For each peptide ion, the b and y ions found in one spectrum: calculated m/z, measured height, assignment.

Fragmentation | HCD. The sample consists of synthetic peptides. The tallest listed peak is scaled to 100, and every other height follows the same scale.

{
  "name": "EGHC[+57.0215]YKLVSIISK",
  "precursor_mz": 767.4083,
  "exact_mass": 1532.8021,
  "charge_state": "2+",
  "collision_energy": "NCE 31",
  "mzs": [147.113,234.145,324.130,347.229,444.705,460.313,484.161,494.239,537.755,547.345,594.298,605.847,646.413,647.224,650.840,674.376,694.356,702.887,759.497,775.319,887.592,888.403,987.472,1050.656,1074.504,1187.588,1210.686,1300.672,1387.704],
  "intensities": [21,100,40,48,5,9,23,7,15,30,17,11,11,20,5,53,6,24,19,14,18,17,25,20,15,22,28,18,4],
  "annotation": ["y1","y2","b3","y3","b7(2+)","y4","b4","b8(2+)","b9(2+)","y5","b10(2+)","y10(2+)","y6","b5","b11(2+)","y11(2+)","b12(2+)","y12(2+)","y7","b6","y8","b7","b8","y9","b9","b10","y10","b11","b12"]
}

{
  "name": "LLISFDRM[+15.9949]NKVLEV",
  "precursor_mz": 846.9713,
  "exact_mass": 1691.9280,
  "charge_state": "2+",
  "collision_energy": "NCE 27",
  "mzs": [227.175,247.129,340.259,360.213,427.292,459.281,617.834,667.368,677.345,689.387,701.419,723.911,733.887,788.432,790.429,845.488,1004.556,1106.566,1234.661,1266.651,1333.730,1353.683,1466.767],
  "intensities": [62,4,11,7,5,4,20,100,7,8,7,65,23,67,12,4,8,8,12,5,11,12,4],
  "annotation": ["b2","y2","b3","y3","b4","y4","b10(2+)","b11(2+)","y11(2+)","b6","y6","b12(2+)","y12(2+)","b13(2+)","y13(2+)","b7","y8","b9","b10","y10","b11","y11","y12"]
}

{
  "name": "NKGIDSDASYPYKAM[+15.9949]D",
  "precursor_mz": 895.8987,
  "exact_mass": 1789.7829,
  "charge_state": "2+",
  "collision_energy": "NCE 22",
  "mzs": [243.145,281.080,300.167,352.117,413.251,480.212,528.278,730.337,740.328,746.319,755.862,801.374,829.380,838.877,888.406,903.392,990.424,1051.469,1061.461,1263.520,1311.585,1378.547,1439.680,1548.652],
  "intensities": [30,9,12,29,31,24,47,30,100,23,26,15,71,33,34,22,17,71,22,30,7,25,10,22],
  "annotation": ["b2","y2","b3","y3","b4","y4","b5","b7","y6","y13(2+)","b14(2+)","b8","b15(2+)","y15(2+)","b9","y7","y8","b10","y9","y11","b12","y12","b13","y14"]
}

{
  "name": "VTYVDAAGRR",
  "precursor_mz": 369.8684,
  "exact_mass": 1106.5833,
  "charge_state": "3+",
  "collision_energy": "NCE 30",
  "mzs": [175.119,201.123,230.143,265.662,323.175,372.709,388.242,454.241,459.279,504.765,530.316,645.343,744.411],
  "intensities": [39,13,3,74,18,41,3,100,6,91,10,16,7],
  "annotation": ["y1","b2","y4(2+)","y5(2+)","y6(2+)","y7(2+)","y3","y8(2+)","y4","y9(2+)","y5","y6","y7"]
}

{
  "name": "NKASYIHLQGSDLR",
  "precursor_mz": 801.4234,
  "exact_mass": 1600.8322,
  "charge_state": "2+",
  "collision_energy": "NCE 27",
  "mzs": [175.119,243.145,288.203,314.182,401.214,547.283,564.278,675.342,677.362,680.354,788.426,814.421,925.485,1038.569,1201.632,1288.664,1314.644,1359.702],
  "intensities": [10,11,100,13,9,14,13,22,26,26,32,28,70,30,17,28,49,31],
  "annotation": ["y1","b2","y2","b3","b4","y5","b5","y6","b6","y12(2+)","y7","b7","y8","y9","y10","y11","b12","y12"]
}

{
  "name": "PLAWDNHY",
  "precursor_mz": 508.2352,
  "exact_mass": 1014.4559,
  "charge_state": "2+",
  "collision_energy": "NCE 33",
  "mzs": [182.081,211.144,282.181,319.140,417.698,433.183,468.261,548.210,583.287,697.330,734.289,805.326,834.389,918.410],
  "intensities": [5,60,27,44,4,29,2,22,5,5,35,100,1,39],
  "annotation": ["y1","b2","b3","y2","b7(2+)","y3","b4","y4","b5","b6","y5","y6","b7","y7"]
}

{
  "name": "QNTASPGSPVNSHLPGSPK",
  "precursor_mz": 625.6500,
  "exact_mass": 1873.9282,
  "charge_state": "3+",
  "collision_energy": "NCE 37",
  "mzs": [147.113,243.109,244.166,331.198,344.156,368.211,388.219,415.194,468.749,485.272,502.226,518.283,566.809,598.356,610.325,638.836,687.362,730.878,735.415,822.447,936.490,1035.558,1132.611,1219.643,1276.664,1373.717],
  "intensities": [11,17,54,8,7,2,5,2,4,100,1,3,28,24,8,6,26,5,10,12,18,5,16,1,4,2],
  "annotation": ["y1","b2","y2","y3","b3","y7(2+)","y4","b4","y9(2+)","y5","b5","y10(2+)","y11(2+)","y6","y12(2+)","y13(2+)","y14(2+)","y15(2+)","y7","y8","y9","y10","y11","y12","y13","y14"]
}

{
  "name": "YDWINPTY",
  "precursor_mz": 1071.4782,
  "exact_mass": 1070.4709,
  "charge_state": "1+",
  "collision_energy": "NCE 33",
  "mzs": [182.081,279.098,283.129,380.182,465.177,494.225,578.261,692.304],
  "intensities": [5,22,33,81,100,29,15,8],
  "annotation": ["y1","b2","y2","y3","b3","y4","b4","b5"]
}